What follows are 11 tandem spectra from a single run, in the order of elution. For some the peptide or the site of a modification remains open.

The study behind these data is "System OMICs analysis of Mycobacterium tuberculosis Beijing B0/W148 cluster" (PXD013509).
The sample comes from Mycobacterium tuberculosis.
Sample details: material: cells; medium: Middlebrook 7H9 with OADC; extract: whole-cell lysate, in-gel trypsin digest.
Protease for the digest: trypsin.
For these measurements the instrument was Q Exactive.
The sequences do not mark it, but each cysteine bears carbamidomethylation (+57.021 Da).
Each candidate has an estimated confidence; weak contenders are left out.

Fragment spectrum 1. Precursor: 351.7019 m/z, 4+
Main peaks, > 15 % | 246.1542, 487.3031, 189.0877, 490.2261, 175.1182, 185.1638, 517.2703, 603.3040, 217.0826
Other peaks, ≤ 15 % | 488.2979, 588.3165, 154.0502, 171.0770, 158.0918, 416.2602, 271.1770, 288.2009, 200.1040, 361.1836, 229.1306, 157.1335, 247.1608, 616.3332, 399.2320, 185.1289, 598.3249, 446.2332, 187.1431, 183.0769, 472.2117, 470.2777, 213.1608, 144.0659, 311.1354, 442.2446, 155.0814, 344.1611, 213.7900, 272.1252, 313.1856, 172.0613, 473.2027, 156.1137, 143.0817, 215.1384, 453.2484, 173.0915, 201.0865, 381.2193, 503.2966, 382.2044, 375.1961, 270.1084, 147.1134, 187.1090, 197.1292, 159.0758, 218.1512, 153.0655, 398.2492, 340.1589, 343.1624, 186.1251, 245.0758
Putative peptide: no peptide assigned

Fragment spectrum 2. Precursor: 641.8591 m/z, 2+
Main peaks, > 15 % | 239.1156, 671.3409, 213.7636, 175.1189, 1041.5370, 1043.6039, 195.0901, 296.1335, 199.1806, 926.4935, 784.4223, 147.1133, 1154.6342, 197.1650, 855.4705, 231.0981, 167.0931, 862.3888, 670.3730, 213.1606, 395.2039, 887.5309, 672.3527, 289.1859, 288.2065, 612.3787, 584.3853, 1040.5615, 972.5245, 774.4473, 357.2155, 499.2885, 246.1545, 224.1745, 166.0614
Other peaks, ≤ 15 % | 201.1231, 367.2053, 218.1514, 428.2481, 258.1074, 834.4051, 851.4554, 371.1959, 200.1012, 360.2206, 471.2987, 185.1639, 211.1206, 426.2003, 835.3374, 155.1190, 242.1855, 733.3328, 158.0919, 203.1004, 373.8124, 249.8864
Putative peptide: KLDAALPQAQ(deam)AR
Posterior probability: 60%
Other contenders: KLDAALPQ(deam)AQAR (prob. 35%)
Ions assigned (best match): 175.1189 -> y1+; 246.1545 -> y2+; 671.3409 -> y6+; 784.4223 -> y7+; 855.4705 -> y8+; 926.4935 -> y9+; 1041.5370 -> y10+; 1154.6342 -> y11+; 242.1855 -> b2+; 357.2155 -> b3+; 428.2481 -> b4+; 499.2885 -> b5+; 612.3787 -> b6+; 158.0919 -> y1-NH3+; 224.1745 -> b2-H2O+; 258.1074 -> internal-DAA; 426.2003 -> internal-PQAQ(deam)

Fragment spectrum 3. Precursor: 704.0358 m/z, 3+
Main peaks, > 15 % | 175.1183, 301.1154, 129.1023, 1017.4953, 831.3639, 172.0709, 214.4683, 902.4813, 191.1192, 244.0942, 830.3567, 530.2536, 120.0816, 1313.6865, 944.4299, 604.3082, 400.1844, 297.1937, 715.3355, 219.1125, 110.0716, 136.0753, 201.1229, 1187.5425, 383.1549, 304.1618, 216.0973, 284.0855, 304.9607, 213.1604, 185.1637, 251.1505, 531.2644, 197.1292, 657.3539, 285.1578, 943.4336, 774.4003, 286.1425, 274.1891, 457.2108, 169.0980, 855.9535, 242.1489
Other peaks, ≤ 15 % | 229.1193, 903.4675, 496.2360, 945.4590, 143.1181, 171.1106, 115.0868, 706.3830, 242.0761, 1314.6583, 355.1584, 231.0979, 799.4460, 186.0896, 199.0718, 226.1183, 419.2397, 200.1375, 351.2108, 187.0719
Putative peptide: NGEVLVGQPAKN(deam)QAVTNVDR
Posterior probability: 45%
Other contenders: NGEVLVGQPAKNQ(deam)AVTNVDR (prob. 40%)
Ions assigned (best match): 175.1183 -> y1+; 604.3082 -> y5+; 774.4003 -> y7+; 902.4813 -> y8+; 1017.4953 -> y9+; 1313.6865 -> y12+; 657.3539 -> y12++; 855.9535 -> y16++; 172.0709 -> b2+; 301.1154 -> b3+; 400.1844 -> b4+; 284.0855 -> b3-NH3+; 383.1549 -> b4-NH3+; 496.2360 -> b5-NH3+; 285.1578 -> internal-VGQ; 286.1425 -> internal-GEV; 297.1937 -> internal-PAK

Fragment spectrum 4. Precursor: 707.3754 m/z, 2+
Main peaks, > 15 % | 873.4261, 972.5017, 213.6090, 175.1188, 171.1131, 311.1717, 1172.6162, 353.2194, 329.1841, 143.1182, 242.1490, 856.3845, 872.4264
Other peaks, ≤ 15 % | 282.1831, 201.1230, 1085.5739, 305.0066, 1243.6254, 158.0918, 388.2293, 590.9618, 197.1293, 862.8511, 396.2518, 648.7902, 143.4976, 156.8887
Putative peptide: VAASIVGNNQ(deam)NAVR
Posterior probability: 30%
Other contenders: VAASIVGNN(deam)QNAVR (prob. 25%); VAASIVGNNQN(deam)AVR (prob. 20%); VAASIVGN(deam)NQNAVR (prob. 10%)
Ions assigned (best match): 175.1188 -> y1+; 873.4261 -> y8+; 972.5017 -> y9+; 1085.5739 -> y10+; 1172.6162 -> y11+; 1243.6254 -> y12+; 171.1131 -> b2+; 242.1490 -> b3+; 329.1841 -> b4+; 158.0918 -> y1-NH3+; 856.3845 -> y8-NH3+; 311.1717 -> b4-H2O+; 143.1182 -> a2+; 201.1230 -> internal-SI

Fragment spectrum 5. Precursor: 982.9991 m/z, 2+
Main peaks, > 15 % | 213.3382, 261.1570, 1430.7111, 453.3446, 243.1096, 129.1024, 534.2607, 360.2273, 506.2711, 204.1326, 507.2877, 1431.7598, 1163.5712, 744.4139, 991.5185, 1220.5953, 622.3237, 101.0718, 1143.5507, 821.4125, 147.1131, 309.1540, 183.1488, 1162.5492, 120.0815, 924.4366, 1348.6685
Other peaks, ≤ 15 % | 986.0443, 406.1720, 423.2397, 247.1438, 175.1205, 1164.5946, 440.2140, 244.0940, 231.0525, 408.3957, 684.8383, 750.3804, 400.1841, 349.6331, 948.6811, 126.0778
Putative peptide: KGGQYPIGGDGIAQDFVGGK via the M+1 peak
Posterior probability: 99%
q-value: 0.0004
Ions assigned: 147.1131 -> y1+; 204.1326 -> y2+; 261.1570 -> y3+; 360.2273 -> y4+; 507.2877 -> y5+; 622.3237 -> y6+; 750.3804 -> y7+; 821.4125 -> y8+; 991.5185 -> y10+; 1163.5712 -> y12+; 1220.5953 -> y13+; 1430.7111 -> y15+; 534.2607 -> b5+; 744.4139 -> b7+; 129.1024 -> y1-H2O+; 506.2711 -> a5+; 243.1096 -> internal-GGQ; 244.0940 -> internal-QD; 247.1438 -> internal-FV; 406.1720 -> internal-GGQY; 440.2140 -> internal-PIGGD; 101.0718 -> Imm-Q; 120.0815 -> Imm-F

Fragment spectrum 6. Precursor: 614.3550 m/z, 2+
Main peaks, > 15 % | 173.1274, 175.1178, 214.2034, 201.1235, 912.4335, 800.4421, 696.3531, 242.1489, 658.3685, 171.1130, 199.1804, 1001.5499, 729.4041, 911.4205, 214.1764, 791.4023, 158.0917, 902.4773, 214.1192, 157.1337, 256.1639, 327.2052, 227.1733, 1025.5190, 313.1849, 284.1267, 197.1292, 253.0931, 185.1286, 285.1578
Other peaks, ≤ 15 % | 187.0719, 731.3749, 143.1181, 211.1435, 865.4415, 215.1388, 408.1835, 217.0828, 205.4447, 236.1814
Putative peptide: VAAALAAGALNGAR via the M+2 peak
Posterior probability: 99%
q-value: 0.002
Ions assigned: 175.1178 -> y1+; 658.3685 -> y7+; 729.4041 -> y8+; 800.4421 -> y9+; 171.1130 -> b2+; 242.1489 -> b3+; 313.1849 -> b4+; 158.0917 -> y1-NH3+; 143.1181 -> a2+; 214.1192 -> internal-AAA; 256.1639 -> internal-AAL; 285.1578 -> internal-LNG; 327.2052 -> internal-AAAL

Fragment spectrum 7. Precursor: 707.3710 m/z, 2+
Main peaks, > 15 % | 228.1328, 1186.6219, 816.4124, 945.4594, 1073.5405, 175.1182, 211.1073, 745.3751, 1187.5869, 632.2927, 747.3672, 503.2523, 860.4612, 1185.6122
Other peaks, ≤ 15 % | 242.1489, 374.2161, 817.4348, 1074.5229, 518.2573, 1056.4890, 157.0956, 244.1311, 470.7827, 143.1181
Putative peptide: VQIQQ(deam)AIEEAQR
Posterior probability: 99%
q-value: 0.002
Ions assigned: 175.1182 -> y1+; 374.2161 -> y3+; 503.2523 -> y4+; 632.2927 -> y5+; 745.3751 -> y6+; 816.4124 -> y7+; 945.4594 -> y8+; 1073.5405 -> y9+; 1186.6219 -> y10+; 228.1328 -> b2+; 1056.4890 -> y9-NH3+; 211.1073 -> b2-NH3+; 242.1489 -> internal-QI

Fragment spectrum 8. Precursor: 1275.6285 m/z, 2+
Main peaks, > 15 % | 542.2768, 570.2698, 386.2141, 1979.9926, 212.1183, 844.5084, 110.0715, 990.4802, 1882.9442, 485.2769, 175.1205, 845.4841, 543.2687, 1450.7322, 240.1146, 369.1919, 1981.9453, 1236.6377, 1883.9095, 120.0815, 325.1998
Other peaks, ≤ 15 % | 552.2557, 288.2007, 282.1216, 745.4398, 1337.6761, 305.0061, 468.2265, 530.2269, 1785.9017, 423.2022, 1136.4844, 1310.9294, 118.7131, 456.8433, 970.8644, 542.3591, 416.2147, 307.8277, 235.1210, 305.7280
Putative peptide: FLDGHPPGYDLTYNDVFIVPNR via the M+1 peak
Posterior probability: 90%
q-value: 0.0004
Ions assigned: 175.1205 -> y1+; 386.2141 -> y3+; 485.2769 -> y4+; 745.4398 -> y6+; 844.5084 -> y7+; 1236.6377 -> y10+; 1337.6761 -> y11+; 1785.9017 -> y15+; 1882.9442 -> y16+; 1979.9926 -> y17+; 990.4802 -> y17++; 570.2698 -> b5+; 369.1919 -> y3-NH3+; 552.2557 -> b5-H2O+; 542.2768 -> a5+; 235.1210 -> internal-HP; 423.2022 -> internal-LDGH; 530.2269 -> internal-PPGYD; 110.0715 -> Imm-H; 120.0815 -> Imm-F

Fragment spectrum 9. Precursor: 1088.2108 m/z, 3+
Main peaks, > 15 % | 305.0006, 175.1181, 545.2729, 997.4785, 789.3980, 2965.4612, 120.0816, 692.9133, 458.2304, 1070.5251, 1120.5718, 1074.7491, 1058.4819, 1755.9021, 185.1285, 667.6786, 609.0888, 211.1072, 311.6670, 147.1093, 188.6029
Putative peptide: ALFGAEFANVQPHSGAQANAAVLHALMSPGER via the M+1 peak
Posterior probability: 55%
Ions assigned: 175.1181 -> y1+; 458.2304 -> y4+; 545.2729 -> y5+; 789.3980 -> y7+; 997.4785 -> y9+; 185.1285 -> b2+; 120.0816 -> Imm-F

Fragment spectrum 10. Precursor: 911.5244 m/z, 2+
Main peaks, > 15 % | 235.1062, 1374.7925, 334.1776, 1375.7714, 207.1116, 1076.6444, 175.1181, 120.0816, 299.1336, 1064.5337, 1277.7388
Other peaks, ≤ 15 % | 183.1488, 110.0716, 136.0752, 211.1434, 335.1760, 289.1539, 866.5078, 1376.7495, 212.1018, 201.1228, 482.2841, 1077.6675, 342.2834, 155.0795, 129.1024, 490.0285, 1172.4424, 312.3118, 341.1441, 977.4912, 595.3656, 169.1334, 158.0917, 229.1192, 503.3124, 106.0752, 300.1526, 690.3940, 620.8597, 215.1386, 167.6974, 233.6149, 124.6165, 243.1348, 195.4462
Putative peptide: SFVLPGGSPLSALLHVAR via the M+1 peak
Posterior probability: 99%
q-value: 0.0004
Ions assigned: 175.1181 -> y1+; 482.2841 -> y4+; 595.3656 -> y5+; 866.5078 -> y8+; 1076.6444 -> y10+; 1277.7388 -> y13+; 1374.7925 -> y14+; 235.1062 -> b2+; 334.1776 -> b3+; 158.0917 -> y1-NH3+; 207.1116 -> a2+; 155.0795 -> internal-PG; 183.1488 -> internal-LP-CO; 201.1228 -> internal-LS; 211.1434 -> internal-LP; 212.1018 -> internal-PGG; 299.1336 -> internal-PGGS; 110.0716 -> Imm-H; 120.0816 -> Imm-F

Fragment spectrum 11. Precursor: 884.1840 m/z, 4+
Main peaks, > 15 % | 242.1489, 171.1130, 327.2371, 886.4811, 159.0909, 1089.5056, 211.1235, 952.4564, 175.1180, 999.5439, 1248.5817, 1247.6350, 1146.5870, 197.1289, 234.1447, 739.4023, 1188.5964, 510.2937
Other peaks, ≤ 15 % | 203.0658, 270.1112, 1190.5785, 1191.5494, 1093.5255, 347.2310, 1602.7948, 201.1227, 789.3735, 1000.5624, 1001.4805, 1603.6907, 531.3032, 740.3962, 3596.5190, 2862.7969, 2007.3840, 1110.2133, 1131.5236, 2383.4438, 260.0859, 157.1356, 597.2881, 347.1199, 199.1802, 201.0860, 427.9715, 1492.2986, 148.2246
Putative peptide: LGALPGDTVVHTGHGDSTTIGDEIVHYEEWVAR via the M+2 peak
Posterior probability: 90%
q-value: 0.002
Ions assigned: 175.1180 -> y1+; 531.3032 -> y4+; 789.3735 -> y6+; 952.4564 -> y7+; 1089.5056 -> y8+; 1188.5964 -> y9+; 171.1130 -> b2+; 242.1489 -> b3+; 260.0859 -> internal-GDS; 159.0909 -> Imm-W